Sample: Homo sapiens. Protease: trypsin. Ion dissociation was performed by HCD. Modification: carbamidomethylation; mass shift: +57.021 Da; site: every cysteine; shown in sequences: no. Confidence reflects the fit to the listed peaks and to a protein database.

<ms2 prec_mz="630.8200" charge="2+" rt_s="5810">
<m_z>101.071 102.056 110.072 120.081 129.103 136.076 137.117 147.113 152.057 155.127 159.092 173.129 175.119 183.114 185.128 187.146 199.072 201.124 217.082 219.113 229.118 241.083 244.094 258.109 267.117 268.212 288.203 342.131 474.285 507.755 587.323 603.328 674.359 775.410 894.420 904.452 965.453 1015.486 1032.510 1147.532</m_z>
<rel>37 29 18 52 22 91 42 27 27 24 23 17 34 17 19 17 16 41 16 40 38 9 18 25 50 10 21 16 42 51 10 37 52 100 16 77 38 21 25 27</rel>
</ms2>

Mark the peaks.
175.119 is y1; 288.203 is y2; 474.285 is y3; 603.328 is y4; 674.359 is y5; 775.410 is y6; 904.452 is y7; 1032.510 is y8; 1147.532 is y9; 229.118 is b2; 1015.486 is y8-NH3; 507.755 is y8-H2O 2+; 201.124 is a2; 244.094 is int DQ; 258.109 is int QE; 101.071 is Imm-Q; 102.056 is Imm-E; 159.092 is Imm-W

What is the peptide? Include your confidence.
{"LDQETAQ[+0.9840]WLR": "99%"}

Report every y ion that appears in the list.
y1, y2, y3, y4, y5, y6, y7, y8 and y9.

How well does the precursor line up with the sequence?
m/z (calc) = 630.8146; error = +8.6 ppm.

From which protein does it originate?
Phosphopentomutase (PGM2, Q96G03), residues 15 to 24.